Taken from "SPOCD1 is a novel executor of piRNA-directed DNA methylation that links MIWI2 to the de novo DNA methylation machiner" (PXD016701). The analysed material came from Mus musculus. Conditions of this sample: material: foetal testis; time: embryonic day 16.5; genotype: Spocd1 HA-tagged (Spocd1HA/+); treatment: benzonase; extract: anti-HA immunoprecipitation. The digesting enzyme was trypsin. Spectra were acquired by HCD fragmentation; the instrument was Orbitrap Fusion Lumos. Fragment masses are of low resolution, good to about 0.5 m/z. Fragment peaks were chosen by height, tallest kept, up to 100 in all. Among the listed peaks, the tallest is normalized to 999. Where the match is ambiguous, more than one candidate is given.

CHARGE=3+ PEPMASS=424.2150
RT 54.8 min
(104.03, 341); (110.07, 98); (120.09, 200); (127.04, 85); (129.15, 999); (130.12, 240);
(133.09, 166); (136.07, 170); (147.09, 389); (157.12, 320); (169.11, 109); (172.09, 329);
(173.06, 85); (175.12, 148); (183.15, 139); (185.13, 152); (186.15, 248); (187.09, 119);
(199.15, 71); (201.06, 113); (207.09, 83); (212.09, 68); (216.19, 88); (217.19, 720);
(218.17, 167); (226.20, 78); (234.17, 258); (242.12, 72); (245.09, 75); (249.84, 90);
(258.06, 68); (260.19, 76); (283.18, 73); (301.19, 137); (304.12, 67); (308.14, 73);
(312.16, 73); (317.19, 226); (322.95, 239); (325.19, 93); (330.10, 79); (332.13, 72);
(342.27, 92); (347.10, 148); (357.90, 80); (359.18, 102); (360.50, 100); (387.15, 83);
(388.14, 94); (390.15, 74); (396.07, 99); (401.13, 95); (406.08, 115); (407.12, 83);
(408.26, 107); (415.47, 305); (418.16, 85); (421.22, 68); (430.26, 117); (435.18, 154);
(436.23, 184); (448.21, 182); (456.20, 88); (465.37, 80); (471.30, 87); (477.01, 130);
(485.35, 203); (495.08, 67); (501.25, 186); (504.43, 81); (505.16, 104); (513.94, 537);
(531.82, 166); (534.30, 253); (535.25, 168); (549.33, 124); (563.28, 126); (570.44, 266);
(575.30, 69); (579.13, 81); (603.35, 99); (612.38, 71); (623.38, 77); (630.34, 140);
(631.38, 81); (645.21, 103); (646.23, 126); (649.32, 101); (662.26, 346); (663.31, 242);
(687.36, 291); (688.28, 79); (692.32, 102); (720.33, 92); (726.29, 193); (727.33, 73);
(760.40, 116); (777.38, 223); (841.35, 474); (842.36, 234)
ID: MIGKDYDTLSK (confidence 0.99)
Precursor mass error: -3.4 ppm; Bonds covered: 10 of 10; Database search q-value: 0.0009; Protein: BAR/IMD domain-containing adapter protein 2-like 1 (Baiap2l1, Q9DBJ3); Position in protein: 269-279; Precursor neutral mass: 1269.623 Da; Residues the ladder does not order: none
Interpreted peaks:
y1	147.09
y2	234.17
y3	347.10
y4	448.21
y5	563.28
y6	726.29
y7	841.35
y7^2	421.22
y8^2	485.35
y9^2	513.94
y10^2	570.44
b2	245.09
b4	430.26
y1-H2O	129.15
y3-NH3	330.10
a2	217.19
imm(M)	104.03
imm(Y)	136.07
y6 iso1	727.33
y7 iso1	842.36